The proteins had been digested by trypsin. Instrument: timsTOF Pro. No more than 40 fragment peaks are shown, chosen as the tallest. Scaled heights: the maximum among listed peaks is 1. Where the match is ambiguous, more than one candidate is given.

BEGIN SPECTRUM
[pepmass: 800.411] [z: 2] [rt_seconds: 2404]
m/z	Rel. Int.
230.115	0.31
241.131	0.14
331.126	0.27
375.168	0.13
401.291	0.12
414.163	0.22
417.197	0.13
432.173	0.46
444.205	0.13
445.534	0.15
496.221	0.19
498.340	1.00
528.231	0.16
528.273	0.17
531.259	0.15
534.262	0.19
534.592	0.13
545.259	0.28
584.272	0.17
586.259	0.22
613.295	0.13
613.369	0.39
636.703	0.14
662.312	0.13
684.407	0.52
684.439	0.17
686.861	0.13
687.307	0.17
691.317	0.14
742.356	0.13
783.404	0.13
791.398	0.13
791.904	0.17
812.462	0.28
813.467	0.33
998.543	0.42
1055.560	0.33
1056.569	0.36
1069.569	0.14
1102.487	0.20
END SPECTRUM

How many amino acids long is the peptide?
The peptide has 14 residues.

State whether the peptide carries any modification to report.
Modifications to report: none.

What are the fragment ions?
y4 498.340, y6 684.407, b4 432.173, y8 998.543, y5 613.369, y9 13C 1056.569, y9 1055.560, b2 230.115, b5 545.259, y7 812.462, internal QSD 331.126, b4-H2O 414.163, b10 1102.487, parent-NH3(2+) 791.904, b6-H2O 584.272, b5-NH3 528.231, parent-H2O(2+) 791.398, y3 401.291

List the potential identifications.
TQSDLGWQADPLLR
Probability correct: 99%